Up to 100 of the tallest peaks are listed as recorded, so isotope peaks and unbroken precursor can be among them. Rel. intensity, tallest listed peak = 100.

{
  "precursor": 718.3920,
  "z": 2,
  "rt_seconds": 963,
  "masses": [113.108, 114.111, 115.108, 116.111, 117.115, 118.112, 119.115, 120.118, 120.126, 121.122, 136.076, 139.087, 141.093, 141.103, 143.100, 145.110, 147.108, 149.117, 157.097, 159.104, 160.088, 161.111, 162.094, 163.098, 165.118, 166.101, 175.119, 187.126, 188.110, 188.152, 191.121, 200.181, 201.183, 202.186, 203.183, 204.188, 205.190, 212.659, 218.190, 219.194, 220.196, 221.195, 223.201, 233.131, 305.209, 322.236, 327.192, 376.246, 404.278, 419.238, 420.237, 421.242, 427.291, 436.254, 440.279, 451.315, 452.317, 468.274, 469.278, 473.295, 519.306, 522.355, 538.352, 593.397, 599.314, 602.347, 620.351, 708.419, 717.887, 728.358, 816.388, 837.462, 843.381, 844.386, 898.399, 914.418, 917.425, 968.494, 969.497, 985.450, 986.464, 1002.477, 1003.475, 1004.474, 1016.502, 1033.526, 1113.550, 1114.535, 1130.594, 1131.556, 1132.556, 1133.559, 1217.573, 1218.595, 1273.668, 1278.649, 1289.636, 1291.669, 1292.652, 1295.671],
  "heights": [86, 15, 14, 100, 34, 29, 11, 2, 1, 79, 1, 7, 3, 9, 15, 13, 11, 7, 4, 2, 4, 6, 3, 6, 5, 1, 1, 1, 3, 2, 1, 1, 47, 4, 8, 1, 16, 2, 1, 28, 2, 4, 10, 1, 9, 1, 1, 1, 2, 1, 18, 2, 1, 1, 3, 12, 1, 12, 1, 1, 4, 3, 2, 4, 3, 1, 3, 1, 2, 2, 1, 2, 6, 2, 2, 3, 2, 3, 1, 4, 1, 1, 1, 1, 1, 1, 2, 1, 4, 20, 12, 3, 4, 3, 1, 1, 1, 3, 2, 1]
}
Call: (itraq8)-YMEDAAK(itraq8)
Probability: 0.99
Elemental formula: C49[13C]14H102N14[15N]2O19S
Precursor error: +3.9 ppm
Share of listed intensity explained: 57%
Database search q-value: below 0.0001
Neutral mass: 1434.769 Da
Ion assignments: reporter ion at 113.108, reporter ion at 114.111, reporter ion at 115.108, reporter ion at 116.111, reporter ion at 117.115, reporter ion at 118.112, reporter ion at 119.115, reporter ion at 120.118, reporter ion at 121.122, immonium Y at 136.076, tag ion at 305.209, y(5)²⁺ at 419.238, a(1) at 440.279, y(1) at 451.315, y(1)+i at 452.317, b(1) at 468.274, b(1)+i at 469.278, y(2) at 522.355, y(3) at 593.397, b(2) at 599.314, y(4) at 708.419, b(3) at 728.358, y(5) at 837.462, b(4) at 843.381, b(4)+i at 844.386, b(5) at 914.418, y(6) at 968.494, y(6)+i at 969.497, b(6) at 985.450

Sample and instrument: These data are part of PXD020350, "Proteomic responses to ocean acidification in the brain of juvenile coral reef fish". Sample from Acanthochromis polyacanthus. Conditions of this sample: material: whole brain; time: juvenile, 5 weeks old; extract: protein, tryptic peptides, SCX fractionated; mixed channels: control and elevated CO2 (short-term, long-term, inter-generational) for sensitive and tolerant parental phenotypes. The proteins underwent trypsin digestion. The experiment used Q Exactive HF as its mass spectrometer.